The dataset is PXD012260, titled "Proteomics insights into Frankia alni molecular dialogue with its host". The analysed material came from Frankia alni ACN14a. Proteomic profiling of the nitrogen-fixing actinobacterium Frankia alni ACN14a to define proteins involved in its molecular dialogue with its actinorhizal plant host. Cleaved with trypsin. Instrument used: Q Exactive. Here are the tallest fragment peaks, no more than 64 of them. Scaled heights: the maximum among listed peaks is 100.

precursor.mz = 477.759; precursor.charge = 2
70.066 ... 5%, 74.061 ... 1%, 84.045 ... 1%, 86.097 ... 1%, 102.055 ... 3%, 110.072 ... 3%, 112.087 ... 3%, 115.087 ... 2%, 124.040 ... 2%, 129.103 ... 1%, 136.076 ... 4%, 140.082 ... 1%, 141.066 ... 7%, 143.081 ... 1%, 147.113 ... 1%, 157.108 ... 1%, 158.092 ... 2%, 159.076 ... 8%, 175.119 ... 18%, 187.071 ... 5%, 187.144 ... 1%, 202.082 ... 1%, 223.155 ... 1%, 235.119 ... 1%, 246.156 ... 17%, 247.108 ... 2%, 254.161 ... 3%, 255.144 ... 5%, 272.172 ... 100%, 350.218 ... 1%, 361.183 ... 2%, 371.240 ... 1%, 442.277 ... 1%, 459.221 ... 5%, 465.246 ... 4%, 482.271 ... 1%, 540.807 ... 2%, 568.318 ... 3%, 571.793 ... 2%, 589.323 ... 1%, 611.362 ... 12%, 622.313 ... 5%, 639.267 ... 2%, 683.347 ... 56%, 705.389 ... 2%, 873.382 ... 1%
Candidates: {"SNPLRDPR": 0.95}
PTMs: none; Formula: C39H67N15O13; Calculated monoisotopic mass: 953.5043 Da; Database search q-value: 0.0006; Taxon: Frankia alni; Measured neutral mass: 953.503 Da; Residues the ladder does not order: S1-N2, P3-R5
Peak identities:
- Imm-P, 70.066
- Imm-L/I, 86.097
- Imm-R-NH3, 112.087
- y1-H2O, 157.108
- y1-NH3, 158.092
- y1, 175.119
- b2, 202.082
- y2-H2O, 254.161
- y2-NH3, 255.144
- y2, 272.172
- internal PLRD, 482.271
- b5, 568.318
- b6, 683.347